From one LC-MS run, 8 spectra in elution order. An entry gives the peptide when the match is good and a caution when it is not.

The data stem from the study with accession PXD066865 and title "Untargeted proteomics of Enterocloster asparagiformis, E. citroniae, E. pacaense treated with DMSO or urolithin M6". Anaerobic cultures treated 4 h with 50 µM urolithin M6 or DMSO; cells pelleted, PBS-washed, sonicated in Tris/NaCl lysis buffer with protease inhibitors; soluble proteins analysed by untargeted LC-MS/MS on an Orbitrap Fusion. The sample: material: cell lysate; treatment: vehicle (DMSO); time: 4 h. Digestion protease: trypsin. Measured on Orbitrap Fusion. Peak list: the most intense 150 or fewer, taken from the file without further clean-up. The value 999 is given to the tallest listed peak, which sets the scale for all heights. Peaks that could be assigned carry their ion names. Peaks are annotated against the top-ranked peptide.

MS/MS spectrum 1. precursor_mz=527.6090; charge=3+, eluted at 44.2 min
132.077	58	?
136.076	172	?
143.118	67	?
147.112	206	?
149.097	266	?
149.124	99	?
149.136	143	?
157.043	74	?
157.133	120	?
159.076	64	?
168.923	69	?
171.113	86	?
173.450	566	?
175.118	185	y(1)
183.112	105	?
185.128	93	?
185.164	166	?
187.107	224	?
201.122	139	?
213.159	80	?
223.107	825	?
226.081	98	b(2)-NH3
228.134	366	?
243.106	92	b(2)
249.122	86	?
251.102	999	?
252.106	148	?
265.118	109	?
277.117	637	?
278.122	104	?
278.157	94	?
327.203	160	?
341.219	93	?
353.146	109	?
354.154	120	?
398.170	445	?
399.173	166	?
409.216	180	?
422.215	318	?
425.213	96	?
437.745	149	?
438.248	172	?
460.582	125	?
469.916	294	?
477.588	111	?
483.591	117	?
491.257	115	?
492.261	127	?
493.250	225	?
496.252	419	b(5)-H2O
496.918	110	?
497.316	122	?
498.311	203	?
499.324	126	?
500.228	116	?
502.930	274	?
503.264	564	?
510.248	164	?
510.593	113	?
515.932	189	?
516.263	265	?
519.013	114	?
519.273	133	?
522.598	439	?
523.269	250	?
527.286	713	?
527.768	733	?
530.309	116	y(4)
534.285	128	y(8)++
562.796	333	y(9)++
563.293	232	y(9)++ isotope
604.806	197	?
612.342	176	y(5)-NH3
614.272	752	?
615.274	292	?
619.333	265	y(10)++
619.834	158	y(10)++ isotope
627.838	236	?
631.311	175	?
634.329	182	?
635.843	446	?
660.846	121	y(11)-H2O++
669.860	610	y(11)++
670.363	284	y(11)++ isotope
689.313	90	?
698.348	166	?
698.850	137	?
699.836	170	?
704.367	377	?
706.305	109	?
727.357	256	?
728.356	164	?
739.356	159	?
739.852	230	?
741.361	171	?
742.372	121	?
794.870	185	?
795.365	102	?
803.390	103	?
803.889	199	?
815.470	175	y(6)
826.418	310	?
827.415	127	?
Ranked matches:
- NQTIGHDK[Carboxymethyl]VNQLR	tentative, 40%
- something else	tentative, 60%

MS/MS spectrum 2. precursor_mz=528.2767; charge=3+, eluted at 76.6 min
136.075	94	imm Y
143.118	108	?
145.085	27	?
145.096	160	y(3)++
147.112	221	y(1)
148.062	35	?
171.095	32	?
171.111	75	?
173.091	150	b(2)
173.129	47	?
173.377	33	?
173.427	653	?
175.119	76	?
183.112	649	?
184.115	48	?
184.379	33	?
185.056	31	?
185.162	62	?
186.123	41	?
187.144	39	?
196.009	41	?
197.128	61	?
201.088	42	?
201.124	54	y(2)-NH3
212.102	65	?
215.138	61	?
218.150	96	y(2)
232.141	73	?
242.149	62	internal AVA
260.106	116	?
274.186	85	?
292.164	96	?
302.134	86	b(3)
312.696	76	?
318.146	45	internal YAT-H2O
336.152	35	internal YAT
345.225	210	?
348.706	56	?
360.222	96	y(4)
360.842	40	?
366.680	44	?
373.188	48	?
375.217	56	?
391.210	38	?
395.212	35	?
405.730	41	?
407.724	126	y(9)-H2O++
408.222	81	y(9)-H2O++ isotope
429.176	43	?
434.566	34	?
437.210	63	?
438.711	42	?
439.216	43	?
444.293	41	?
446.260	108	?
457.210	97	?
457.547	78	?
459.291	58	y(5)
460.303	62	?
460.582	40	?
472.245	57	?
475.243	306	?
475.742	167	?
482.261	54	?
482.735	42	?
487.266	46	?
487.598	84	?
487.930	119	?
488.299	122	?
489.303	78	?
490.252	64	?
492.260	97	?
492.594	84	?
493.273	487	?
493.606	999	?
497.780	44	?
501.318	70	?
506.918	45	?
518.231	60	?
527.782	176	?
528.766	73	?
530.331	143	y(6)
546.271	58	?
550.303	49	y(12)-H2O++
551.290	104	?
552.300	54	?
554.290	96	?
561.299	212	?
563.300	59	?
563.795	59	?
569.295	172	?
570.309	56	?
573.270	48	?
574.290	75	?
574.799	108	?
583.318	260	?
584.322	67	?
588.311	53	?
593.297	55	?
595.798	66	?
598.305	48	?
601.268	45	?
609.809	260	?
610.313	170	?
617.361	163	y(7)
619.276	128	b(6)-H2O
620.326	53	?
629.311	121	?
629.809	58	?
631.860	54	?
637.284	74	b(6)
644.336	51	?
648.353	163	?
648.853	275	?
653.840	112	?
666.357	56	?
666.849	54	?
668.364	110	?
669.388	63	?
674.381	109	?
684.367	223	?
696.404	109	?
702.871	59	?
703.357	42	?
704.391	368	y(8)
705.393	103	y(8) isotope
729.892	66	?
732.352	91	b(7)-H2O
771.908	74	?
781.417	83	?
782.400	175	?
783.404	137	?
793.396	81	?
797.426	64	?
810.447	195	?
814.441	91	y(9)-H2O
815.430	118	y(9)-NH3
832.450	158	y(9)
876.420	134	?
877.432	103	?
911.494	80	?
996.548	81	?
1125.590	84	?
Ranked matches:
- TAEYATLQSSAVAAAK picked at isotope +1	firm, 99%
Protein: Carboxyl transferase domain-containing protein (WMQ36_28285, A0ABV1DGA9)
Organism: Enterocloster hominis
Residues the ladder does not order: T1-A2, Y4-T6

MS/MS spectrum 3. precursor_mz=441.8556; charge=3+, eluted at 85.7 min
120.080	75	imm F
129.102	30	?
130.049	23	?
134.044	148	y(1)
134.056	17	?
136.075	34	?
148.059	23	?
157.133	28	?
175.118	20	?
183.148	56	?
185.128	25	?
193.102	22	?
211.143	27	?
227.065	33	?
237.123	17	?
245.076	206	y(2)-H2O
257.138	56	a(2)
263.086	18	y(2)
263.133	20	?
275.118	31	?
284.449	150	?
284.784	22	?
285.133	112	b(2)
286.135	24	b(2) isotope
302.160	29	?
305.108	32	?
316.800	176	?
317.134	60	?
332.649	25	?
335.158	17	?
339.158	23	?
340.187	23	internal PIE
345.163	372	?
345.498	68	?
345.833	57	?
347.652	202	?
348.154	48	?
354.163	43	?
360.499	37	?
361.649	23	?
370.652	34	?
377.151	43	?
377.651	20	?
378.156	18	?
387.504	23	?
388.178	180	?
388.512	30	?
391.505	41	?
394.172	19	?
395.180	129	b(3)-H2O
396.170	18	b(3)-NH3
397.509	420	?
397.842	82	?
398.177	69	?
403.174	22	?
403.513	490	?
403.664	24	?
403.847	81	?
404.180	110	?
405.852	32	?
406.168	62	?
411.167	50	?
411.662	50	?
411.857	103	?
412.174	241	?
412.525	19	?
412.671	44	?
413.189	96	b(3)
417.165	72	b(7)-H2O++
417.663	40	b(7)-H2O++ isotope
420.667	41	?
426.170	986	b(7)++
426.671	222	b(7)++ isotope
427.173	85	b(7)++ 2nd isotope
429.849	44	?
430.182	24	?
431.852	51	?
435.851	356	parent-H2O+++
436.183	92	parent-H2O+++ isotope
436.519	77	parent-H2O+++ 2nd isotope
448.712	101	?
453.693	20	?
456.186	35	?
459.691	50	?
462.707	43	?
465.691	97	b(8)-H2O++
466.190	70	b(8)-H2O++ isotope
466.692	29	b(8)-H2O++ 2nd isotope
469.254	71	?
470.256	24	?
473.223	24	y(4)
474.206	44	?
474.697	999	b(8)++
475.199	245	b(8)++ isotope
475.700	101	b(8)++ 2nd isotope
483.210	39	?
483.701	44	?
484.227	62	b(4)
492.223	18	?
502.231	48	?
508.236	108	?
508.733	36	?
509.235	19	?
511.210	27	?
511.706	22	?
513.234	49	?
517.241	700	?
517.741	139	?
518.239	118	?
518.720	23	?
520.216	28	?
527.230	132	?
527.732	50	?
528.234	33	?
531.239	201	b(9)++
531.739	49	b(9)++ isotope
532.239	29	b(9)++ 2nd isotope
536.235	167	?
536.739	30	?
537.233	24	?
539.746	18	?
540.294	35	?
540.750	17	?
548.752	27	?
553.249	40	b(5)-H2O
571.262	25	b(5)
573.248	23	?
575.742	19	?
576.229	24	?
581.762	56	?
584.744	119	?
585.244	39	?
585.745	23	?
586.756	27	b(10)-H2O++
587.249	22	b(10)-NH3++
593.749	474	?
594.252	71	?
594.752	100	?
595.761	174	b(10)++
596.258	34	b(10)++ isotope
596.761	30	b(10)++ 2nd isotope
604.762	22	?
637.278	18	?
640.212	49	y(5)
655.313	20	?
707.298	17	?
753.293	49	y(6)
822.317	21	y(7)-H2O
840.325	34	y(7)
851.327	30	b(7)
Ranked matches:
- HFQASLEPIED, carrying a calcium ion in place of two protons (+37.947 Da) at an undetermined site	good, 90%
Protein: Tryptophanase (ABID13_005285, A0A3E2VBV3)
Organism: Enterocloster citroniae

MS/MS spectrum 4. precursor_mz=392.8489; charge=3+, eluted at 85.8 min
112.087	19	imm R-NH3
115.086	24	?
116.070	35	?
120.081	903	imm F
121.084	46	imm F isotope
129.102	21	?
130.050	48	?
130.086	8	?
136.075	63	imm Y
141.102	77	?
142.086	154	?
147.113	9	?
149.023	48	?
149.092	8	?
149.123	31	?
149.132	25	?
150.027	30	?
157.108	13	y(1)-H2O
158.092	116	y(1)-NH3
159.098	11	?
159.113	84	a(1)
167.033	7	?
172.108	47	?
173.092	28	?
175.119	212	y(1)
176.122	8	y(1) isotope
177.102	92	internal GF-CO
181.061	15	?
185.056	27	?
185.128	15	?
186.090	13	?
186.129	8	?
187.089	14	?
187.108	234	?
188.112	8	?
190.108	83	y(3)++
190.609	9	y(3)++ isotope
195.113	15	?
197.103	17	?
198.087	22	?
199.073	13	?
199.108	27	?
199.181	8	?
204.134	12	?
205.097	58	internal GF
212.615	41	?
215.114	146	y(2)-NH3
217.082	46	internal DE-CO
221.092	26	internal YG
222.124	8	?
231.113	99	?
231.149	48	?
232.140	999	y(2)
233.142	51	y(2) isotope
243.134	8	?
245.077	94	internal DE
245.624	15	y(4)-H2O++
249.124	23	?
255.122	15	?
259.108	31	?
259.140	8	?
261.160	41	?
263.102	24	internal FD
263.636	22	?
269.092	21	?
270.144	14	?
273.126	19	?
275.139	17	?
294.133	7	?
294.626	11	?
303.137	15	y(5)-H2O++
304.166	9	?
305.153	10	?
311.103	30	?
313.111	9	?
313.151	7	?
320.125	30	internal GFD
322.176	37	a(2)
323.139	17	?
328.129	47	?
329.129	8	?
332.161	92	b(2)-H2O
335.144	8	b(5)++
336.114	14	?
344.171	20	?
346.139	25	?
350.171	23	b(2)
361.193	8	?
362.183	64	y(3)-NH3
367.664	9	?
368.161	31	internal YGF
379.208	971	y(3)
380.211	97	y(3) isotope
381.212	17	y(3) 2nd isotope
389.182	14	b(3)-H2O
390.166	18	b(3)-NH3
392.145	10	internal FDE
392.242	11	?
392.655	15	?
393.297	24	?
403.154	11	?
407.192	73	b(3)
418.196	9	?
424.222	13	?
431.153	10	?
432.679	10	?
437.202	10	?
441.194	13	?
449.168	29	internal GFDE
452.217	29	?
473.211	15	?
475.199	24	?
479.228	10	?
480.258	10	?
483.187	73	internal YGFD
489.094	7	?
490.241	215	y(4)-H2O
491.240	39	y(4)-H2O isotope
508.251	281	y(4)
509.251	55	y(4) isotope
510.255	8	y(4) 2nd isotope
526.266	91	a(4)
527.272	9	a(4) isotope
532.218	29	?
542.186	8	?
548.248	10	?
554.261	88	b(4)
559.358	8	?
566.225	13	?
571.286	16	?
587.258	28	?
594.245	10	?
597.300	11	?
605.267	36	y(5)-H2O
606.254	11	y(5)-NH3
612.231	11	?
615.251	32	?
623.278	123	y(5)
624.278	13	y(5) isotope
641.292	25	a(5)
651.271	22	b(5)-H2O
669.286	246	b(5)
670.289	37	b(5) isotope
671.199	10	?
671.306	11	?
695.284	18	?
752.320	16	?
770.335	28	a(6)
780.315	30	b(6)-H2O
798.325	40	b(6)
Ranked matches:
- K[Carboxymethyl]YGFDEFGR	fair, 75%
- something else	speculative, 25%

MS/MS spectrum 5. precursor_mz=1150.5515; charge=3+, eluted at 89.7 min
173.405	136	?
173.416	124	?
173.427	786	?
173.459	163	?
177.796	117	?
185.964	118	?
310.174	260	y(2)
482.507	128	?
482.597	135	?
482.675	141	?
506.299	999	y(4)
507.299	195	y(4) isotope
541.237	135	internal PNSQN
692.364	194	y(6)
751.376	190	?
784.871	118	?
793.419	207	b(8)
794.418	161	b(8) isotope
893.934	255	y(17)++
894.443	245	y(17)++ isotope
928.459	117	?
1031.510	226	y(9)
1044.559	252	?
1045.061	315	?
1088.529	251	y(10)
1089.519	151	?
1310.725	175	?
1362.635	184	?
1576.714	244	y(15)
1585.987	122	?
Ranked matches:
- NISGPNPISQNPNSQNPISQN[Deamidated]GTGPNQGEPVYK picked at isotope +1	good, 85%
- something else	speculative, 15%
Protein: DUF4190 domain-containing protein (ABID13_000227, A0ABV2FRF7)
Organism: Enterocloster citroniae
Residues the ladder does not order: N1-I8, S9-N16, P17-I18, S19-T23, P25-Q27, G28-E29, P30-V31, Y32-K33

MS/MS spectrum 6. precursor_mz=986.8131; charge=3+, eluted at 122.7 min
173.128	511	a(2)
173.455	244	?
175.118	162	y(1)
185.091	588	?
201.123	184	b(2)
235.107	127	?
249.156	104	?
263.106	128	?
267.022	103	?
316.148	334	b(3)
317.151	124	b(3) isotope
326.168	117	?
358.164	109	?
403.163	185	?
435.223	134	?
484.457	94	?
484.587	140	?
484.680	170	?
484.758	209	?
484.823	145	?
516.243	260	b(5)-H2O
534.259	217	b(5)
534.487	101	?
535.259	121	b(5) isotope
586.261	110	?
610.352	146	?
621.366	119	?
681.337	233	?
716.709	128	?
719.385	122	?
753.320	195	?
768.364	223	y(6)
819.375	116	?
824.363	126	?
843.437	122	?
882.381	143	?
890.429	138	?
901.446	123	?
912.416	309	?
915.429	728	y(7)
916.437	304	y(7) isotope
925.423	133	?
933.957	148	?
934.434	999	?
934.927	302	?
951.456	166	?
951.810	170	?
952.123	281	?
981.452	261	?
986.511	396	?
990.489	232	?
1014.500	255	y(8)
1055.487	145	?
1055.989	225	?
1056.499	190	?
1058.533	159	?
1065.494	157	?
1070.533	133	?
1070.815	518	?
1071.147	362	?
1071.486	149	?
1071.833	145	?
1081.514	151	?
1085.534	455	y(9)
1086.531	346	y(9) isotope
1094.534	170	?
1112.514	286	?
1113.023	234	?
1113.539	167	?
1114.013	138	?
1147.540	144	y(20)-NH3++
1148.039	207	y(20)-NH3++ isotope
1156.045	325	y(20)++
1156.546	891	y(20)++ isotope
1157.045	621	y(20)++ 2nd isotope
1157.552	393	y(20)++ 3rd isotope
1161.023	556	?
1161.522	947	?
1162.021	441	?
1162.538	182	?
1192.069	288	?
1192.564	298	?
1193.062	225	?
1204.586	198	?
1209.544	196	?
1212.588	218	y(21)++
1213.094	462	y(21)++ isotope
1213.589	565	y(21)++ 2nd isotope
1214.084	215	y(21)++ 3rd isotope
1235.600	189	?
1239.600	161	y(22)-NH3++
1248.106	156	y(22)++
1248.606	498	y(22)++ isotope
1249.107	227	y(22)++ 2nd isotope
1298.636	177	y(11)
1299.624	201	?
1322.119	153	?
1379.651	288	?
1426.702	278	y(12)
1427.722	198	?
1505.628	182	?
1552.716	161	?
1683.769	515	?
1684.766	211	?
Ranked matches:
- SIDFALSNMTNSHIQNVAVFTQYNSR picked at isotope +1	good, 95%
Residues the ladder does not order: S1-I2, S7-I14, N16-V17, T21-S25

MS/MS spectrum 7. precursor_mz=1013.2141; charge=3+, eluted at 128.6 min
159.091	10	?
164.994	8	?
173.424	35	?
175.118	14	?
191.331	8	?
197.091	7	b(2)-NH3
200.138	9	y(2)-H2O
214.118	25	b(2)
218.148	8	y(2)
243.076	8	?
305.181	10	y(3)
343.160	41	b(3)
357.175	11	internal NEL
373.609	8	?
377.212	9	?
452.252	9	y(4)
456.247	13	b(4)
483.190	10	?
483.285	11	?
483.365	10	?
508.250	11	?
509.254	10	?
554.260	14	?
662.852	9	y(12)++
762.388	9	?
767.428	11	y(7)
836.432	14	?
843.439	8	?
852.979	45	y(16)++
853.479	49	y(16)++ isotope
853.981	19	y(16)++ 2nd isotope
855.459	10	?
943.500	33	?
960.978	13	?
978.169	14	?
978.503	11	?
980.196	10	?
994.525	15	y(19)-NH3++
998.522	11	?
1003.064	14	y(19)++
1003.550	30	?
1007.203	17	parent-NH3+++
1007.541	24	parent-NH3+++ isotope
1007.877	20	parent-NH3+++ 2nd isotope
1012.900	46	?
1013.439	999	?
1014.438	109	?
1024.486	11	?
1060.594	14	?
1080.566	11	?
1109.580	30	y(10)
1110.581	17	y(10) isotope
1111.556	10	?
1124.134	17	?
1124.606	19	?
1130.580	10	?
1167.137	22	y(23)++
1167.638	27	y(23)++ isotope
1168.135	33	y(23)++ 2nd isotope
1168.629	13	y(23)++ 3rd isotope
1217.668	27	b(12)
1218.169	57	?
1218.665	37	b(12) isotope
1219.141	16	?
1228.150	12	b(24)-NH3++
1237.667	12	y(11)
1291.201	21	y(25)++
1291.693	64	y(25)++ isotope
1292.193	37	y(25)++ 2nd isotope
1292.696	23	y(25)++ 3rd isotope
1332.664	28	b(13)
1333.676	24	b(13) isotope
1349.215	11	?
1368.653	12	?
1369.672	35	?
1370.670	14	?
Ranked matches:
- VNELFTSGALGKDPLGLSKDQVTTLFSAK picked at isotope +1	firm, 99%
Protein: ABC transporter, solute-binding protein (CLOSTASPAR_03726, C0D385)
Organism: [Clostridium] asparagiforme
Residues the ladder does not order: V1-N2, F5-T6, S7-L10, G11-K12, P14-L17, D20-V22, T23-L25, A28-K29

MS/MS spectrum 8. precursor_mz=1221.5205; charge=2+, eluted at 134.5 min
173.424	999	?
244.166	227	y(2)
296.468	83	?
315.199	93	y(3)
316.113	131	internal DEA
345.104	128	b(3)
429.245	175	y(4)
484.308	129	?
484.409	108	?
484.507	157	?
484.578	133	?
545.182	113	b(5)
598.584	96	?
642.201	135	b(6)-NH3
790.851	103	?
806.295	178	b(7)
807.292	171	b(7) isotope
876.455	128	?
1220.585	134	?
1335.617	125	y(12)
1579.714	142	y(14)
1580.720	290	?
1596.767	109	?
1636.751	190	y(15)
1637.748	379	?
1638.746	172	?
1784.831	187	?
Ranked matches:
- DNDEANFGPFDTEDDFLANAPK	good, 90%
Mass error: -1.3 ppm
Protein: Glucan-binding YG repeat protein (ABID13_002364, A0ABV2FXG7)
Organism: Enterocloster citroniae
Residues the ladder does not order: D1-D3, E4-A5, N6-F7, P9-F10, D11-A18, P21-K22